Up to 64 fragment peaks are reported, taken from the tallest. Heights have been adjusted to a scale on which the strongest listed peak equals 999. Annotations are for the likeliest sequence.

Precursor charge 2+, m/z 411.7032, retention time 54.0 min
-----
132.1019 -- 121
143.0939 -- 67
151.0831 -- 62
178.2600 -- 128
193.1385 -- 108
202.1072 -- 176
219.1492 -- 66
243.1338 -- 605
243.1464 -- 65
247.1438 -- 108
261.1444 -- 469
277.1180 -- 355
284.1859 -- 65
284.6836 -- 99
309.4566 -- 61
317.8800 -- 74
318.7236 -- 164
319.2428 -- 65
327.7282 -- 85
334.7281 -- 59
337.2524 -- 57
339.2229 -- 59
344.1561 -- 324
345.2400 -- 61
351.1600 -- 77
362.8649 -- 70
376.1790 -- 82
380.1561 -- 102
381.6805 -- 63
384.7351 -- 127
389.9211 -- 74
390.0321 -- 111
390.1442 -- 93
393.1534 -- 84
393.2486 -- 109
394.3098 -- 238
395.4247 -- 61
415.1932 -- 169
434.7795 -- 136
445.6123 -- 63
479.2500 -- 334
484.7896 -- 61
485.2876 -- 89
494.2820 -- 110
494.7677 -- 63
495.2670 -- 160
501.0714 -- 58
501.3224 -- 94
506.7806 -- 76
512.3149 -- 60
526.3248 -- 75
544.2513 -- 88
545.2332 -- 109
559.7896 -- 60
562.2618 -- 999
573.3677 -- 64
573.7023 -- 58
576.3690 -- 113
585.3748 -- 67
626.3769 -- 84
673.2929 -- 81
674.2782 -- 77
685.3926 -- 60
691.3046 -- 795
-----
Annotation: 132.1019 -> y1, 261.1444 -> y2, 479.2500 -> y4, 344.1561 -> b4, 415.1932 -> b5, 562.2618 -> b6, 691.3046 -> b7, 243.1338 -> y2-18, 544.2513 -> b6-18, 545.2332 -> b6-17, 673.2929 -> b7-18, 674.2782 -> b7-17, 277.1180 -> int FE
Matches:
#1 ASGQAFEL | 75%
#2 NQTAFEI | 10%
The evidence is split between these peptides.
Measured neutral mass: 821.392 Da

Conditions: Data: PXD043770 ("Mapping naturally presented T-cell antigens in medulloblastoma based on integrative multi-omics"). Derived from Homo sapiens. Sample details: material: brain tumor tissue; clinical group: medulloblastoma; extract: HLA class I immunoprecipitation (W6/32). These peptides were analyzed without prior protease digestion. Note that the data were acquired on Orbitrap Fusion Lumos with CID fragmentation.